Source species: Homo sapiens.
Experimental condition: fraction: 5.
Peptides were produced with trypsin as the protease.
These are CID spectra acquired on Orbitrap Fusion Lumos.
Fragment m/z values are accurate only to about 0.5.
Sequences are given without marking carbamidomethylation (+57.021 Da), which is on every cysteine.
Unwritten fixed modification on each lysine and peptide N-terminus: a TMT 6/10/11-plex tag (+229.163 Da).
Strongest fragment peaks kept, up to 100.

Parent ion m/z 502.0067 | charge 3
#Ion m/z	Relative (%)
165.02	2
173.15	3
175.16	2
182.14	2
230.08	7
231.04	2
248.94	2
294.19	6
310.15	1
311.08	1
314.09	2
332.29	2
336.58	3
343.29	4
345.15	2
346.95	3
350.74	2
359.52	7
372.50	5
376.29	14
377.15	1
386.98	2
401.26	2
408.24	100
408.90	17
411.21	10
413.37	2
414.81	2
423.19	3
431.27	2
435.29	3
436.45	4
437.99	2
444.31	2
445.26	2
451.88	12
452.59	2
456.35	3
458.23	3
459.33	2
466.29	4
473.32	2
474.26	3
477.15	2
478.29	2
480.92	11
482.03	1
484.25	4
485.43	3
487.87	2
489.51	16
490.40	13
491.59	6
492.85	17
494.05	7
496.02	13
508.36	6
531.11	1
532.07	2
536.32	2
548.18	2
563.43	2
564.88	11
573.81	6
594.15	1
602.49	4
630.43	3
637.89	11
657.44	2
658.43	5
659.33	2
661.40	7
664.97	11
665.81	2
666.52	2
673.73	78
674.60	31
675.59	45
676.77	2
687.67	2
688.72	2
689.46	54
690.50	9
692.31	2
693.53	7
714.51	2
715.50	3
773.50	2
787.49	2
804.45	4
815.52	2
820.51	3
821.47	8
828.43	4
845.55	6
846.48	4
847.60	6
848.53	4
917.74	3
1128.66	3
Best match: KLDSLLK [0.85]; else KLDSLIK [0.10]
I/L variants: identical fragment masses.
Modifications: only the fixed ones; Formula: C61[13C]12H129N12[15N]3O17; Calculated monoisotopic mass: 1503.0005 Da; Error: -1.4 ppm; Bonds covered: 6 of 6
Peak labels, taking the likeliest candidate:
408.24  b3^2+
689.46  y4
489.51  y2
376.29  y1
496.02  precursor-18^3+
451.88  b4^2+
564.88  b6^2+
690.50  y4 13C
508.36  b5^2+
602.49  y3
804.45  y5
917.74  y6
1128.66  b6
815.52  b3
377.15  y1 13C